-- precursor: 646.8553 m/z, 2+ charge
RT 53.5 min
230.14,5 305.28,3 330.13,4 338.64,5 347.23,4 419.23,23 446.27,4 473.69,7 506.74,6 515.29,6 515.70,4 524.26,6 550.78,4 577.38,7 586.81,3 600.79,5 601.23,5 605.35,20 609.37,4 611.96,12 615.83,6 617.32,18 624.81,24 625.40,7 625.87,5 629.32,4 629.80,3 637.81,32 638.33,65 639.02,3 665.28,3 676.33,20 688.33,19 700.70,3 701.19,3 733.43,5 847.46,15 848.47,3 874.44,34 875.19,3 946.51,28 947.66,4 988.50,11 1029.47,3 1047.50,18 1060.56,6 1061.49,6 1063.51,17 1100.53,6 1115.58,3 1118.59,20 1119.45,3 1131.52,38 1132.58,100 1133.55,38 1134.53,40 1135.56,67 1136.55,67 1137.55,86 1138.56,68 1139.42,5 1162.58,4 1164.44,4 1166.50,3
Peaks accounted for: {"y3": 347.23, "y4": 446.27, "y6": 617.32, "y7": 688.33, "y8": 874.44, "b1": 419.23, "b2": 605.35, "b3": 676.33, "b4": 733.43, "b5": 847.46, "b6": 946.51, "b7": 1047.50, "b8": 1118.59, "y3-NH3": 330.13, "b7-H2O": 1029.47, "b8-H2O": 1100.53, "a2": 577.38, "precursor-H2O++": 637.81, "b5 M+1": 848.47, "b6 M+1": 947.66, "b8 M+1": 1119.45}
Possible sequences:
1. [+304.2071]-NWAGNVTAR	99%
Mods: a TMTpro tag on the N-terminus
Elemental formula: C50[13C]7H90N16[15N]2O16
Calculated monoisotopic mass: 1291.6958 Da
Error: +0.2 ppm
Explained intensity: 27%
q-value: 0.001
From protein: FAD-dependent oxidoreductase (KY5_5986c, A0A291QHP9)
Taxon: Streptomyces formicae
Neutral mass: 1291.696 Da
Order not shown by the fragments: none

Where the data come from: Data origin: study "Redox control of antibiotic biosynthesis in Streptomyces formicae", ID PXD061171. The sample originates from Streptomyces formicae. Conditions of this sample: material: whole-cell biomass; medium: SFM agar; time: 5 days growth. The sample was digested using trypsin. The mass spectrometer used was Orbitrap Eclipse, with CID as the fragmentation method. Low-resolution MS/MS; allow 0.5 m/z on fragment masses.